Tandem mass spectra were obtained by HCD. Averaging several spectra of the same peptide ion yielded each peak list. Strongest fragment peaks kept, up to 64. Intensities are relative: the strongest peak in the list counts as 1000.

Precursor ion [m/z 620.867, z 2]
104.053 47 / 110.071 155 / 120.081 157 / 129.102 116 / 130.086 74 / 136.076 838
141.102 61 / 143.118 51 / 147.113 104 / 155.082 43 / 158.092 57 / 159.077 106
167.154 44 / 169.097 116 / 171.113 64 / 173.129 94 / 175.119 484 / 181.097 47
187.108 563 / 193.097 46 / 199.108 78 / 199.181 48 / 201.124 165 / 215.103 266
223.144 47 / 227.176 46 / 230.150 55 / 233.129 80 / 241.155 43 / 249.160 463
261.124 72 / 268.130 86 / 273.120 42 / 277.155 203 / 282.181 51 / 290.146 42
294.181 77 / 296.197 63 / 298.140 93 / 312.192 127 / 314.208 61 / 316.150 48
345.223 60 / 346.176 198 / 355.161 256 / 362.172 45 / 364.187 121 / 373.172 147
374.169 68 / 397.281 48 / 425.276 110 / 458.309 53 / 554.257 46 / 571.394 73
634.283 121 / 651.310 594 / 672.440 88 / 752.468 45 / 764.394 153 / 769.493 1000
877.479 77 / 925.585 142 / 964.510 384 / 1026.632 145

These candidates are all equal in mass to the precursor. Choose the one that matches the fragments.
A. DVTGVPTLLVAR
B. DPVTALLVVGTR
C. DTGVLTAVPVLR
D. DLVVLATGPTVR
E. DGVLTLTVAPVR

A, that is, DVTGVPTLLVAR.

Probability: 99%
Fragment annotation: y1-NH3 = 158.092, y1 = 175.119, a2 = 187.108, b2 = 215.103, int(PTL-H2O) = 294.181, b3-H2O = 298.140, int(PTL) = 312.192, b3 = 316.150, y3 = 345.223, b4-H2O = 355.161, b4 = 373.172, b4 iso1 = 374.169, int(LLVA) = 397.281, int(PTLL) = 425.276, y4 = 458.309, y5 = 571.394, y6 = 672.440, y7-NH3 = 752.468, y7 = 769.493, y9 = 925.585, y10 = 1026.632